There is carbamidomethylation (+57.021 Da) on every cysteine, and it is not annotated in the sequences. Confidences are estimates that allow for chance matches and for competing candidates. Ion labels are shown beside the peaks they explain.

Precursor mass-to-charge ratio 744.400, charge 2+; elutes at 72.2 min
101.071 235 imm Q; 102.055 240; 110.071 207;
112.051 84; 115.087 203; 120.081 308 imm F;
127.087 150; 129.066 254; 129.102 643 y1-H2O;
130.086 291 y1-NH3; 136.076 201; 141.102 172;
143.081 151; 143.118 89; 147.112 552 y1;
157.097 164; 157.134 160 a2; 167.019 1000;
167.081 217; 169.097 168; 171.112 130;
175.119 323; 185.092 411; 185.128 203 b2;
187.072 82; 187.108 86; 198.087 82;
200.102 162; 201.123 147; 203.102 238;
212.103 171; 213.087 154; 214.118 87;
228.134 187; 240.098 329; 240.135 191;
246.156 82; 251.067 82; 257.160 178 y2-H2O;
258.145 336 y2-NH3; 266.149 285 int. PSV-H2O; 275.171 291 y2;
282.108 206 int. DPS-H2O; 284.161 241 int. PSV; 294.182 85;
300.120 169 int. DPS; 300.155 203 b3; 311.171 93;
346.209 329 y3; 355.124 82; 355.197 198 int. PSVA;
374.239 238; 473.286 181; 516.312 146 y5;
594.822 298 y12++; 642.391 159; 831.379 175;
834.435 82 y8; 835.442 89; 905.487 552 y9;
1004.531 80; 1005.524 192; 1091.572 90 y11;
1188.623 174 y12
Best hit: LADPSVANGFAVAQK (99%)
Modified residues: none; Chemical formula: C66H106N18O21; Intensity explained: 45%; Backbone bonds with an ion: 9 of 14; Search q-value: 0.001; Protein: Chlorophyll a-b binding protein, chloroplastic (D9Q98_002614, A0A9D4YZI8); Species: Chlorella vulgaris

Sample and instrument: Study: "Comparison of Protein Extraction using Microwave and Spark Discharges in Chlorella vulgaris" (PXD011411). The material is from Chlorella vulgaris. Sample conditions: material: whole cells; treatment: spark discharge; extract: pellet; time: directly processed. Digested with trypsin. The fragmentation method was HCD, and the measurements were made on Q Exactive.